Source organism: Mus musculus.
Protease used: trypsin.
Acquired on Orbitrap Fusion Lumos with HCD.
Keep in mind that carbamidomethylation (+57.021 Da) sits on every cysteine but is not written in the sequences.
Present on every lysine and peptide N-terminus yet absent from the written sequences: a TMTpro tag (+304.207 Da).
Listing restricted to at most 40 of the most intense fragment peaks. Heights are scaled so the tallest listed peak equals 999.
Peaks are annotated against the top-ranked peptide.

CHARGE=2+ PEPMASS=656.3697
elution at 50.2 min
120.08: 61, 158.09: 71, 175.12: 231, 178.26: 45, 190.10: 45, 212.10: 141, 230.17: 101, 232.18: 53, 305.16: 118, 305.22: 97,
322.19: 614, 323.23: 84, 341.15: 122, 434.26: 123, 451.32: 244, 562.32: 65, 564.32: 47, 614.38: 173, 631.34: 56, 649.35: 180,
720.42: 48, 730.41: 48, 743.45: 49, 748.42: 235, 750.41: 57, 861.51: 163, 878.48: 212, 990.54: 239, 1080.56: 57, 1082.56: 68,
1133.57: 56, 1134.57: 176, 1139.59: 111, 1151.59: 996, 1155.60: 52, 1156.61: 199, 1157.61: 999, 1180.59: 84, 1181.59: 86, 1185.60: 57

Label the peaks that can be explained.
120.08: immonium F, 158.09: y1-NH3, 175.12: y1, 305.16: y2-NH3, 305.22: cleaved tag, 322.19: y2, 434.26: b1, 562.32: b2, 564.32: y4, 631.34: b3-H2O, 649.35: b3, 720.42: a4, 730.41: b4-H2O, 748.42: b4, 750.41: y6, 861.51: b5, 878.48: y7, 990.54: b6

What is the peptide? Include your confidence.
EQSVLEFR, probability 99%

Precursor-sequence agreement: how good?
The calculated value is m/z 656.3650, and the resulting error is +7.1 ppm.